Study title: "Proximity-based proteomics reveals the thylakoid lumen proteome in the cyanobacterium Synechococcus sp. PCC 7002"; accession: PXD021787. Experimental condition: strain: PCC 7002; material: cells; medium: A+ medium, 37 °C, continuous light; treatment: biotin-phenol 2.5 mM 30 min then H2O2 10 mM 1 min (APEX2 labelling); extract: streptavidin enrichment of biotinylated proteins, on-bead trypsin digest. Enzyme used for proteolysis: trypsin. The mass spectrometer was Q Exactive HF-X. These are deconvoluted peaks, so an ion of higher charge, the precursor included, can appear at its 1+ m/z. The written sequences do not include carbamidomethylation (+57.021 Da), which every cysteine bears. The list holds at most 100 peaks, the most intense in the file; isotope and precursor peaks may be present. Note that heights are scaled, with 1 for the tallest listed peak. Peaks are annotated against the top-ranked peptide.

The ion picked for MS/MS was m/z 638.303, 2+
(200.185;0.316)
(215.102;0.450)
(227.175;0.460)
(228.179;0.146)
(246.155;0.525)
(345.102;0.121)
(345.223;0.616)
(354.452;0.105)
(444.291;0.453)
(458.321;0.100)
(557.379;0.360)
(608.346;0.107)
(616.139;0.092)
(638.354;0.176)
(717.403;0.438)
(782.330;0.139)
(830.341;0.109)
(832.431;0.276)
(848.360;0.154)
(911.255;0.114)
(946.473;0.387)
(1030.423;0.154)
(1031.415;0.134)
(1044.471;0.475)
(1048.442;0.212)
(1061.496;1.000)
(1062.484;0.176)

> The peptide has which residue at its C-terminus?
R = arginine.

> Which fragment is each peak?
- 215.10: b2
- 246.16: y2
- 345.10: internal-DND
- 345.22: y3
- 444.29: y4
- 557.38: y5
- 717.40: y6
- 832.43: y7
- 946.47: y8
- 1044.47: y9-NH3
- 1061.50: y9

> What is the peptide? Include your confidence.
DVDNDCLVVAR
How sure: 0.99